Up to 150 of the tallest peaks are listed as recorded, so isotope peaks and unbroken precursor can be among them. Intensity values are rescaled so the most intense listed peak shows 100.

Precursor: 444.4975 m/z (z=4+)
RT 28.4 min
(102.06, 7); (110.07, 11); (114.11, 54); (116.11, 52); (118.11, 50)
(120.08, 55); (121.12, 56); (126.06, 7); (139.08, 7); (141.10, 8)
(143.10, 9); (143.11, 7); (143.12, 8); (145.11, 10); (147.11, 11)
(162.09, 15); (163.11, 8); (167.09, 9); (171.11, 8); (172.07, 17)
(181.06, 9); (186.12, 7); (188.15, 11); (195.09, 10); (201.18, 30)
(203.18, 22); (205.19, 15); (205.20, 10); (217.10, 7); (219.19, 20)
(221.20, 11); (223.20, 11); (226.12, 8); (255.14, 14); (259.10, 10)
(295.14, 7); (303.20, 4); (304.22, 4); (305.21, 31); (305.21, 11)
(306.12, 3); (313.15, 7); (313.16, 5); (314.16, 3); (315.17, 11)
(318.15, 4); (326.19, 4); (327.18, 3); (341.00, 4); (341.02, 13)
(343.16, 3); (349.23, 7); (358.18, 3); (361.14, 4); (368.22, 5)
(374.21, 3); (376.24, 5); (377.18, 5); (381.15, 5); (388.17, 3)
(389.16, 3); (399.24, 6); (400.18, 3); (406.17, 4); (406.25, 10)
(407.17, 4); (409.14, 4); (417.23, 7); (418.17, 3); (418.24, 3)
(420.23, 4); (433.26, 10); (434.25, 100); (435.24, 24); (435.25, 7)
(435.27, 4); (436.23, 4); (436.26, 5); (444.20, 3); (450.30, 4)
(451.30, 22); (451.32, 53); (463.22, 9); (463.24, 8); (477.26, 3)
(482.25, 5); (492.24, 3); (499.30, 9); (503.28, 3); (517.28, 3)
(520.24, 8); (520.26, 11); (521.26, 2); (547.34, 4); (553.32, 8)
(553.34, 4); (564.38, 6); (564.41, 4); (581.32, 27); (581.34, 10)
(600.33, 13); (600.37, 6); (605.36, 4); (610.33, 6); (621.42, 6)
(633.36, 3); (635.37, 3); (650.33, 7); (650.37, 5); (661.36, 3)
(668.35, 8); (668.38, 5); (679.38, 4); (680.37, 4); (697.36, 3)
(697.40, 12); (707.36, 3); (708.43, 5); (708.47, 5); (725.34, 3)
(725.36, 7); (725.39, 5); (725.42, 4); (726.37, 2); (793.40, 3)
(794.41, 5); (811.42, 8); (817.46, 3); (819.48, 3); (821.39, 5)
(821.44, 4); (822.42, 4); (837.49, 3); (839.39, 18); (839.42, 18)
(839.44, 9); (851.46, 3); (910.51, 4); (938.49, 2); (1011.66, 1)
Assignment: (+304.21)-EFSGNVESGLK(+304.21), 0.99
PTMs: an iTRAQ 8-plex tag on the N-terminus and an iTRAQ 8-plex tag on K11; Chemical formula: C64[13C]14H127N19[15N]2O25; Calculated mass: 1773.9722 Da; Precursor error: -6.4 ppm; Matched intensity: 36%; Cleavages seen: 10 of 10; Protein match: Annexin (PPP3CB, A0ABI7ZKJ9); Residues: 431-441
Peaks accounted for:
mz,ion
102.06,immonium E
114.11,tag reporter
116.11,tag reporter
118.11,tag reporter
121.12,tag reporter
259.10,internal SGN
305.21,whole tag
400.18,internal GNVE
434.25,b1
435.25,b1 isotope
451.32,y1
553.32,a2
564.41,y2
581.32,b2
621.42,y3
650.33,b3-18
668.35,b3
707.36,b4-18
708.47,y4
725.39,b4
819.48,y5-18
837.49,y5
839.42,b5
938.49,b6

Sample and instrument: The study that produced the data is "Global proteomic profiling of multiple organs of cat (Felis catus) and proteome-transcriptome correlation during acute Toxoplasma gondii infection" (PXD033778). Material from Felis catus was analysed. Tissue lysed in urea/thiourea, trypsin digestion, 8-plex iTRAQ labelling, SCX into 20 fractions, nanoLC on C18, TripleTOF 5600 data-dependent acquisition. The proteins were cleaved with trypsin. The mass spectrometer used for acquisition was TripleTOF 5600.